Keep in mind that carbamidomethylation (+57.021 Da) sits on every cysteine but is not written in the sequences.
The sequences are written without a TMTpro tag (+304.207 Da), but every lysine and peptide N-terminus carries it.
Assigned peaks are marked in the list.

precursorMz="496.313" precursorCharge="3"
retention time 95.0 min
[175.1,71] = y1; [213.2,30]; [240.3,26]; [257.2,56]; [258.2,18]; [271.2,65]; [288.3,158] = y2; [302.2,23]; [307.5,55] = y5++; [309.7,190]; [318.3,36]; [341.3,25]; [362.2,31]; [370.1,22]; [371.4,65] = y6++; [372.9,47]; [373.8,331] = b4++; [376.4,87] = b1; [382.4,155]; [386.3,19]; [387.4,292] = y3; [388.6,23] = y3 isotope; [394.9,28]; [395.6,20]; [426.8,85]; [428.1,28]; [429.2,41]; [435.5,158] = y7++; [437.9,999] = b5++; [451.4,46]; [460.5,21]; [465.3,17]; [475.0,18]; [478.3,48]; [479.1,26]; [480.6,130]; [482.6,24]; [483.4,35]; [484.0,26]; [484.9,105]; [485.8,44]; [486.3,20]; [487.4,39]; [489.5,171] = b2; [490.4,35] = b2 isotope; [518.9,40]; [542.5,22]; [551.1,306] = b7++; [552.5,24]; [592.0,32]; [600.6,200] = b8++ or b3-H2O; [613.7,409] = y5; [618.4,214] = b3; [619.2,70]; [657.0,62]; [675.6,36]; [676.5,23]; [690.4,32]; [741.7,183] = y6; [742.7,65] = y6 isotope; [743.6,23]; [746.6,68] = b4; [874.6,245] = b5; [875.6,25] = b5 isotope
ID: ALEQQILVLR
Reliability: 0.99
Competing matches: none in contention
Modified residues: only the fixed ones
Matched intensity: 69%
Backbone bonds with an ion: 8 of 9
Species: Mus musculus
Termini: one end was not made by the enzyme

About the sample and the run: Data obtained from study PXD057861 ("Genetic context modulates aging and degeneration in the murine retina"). The sample under study is from Mus musculus. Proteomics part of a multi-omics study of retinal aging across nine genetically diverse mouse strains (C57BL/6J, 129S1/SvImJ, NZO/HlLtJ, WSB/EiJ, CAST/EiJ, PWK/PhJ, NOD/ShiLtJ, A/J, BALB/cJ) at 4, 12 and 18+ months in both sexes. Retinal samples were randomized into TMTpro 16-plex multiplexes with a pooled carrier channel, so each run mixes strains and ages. Protease used: trypsin. Instrument used: Orbitrap Eclipse. Fragmentation used: CID. Fragment tolerance: 0.5 m/z.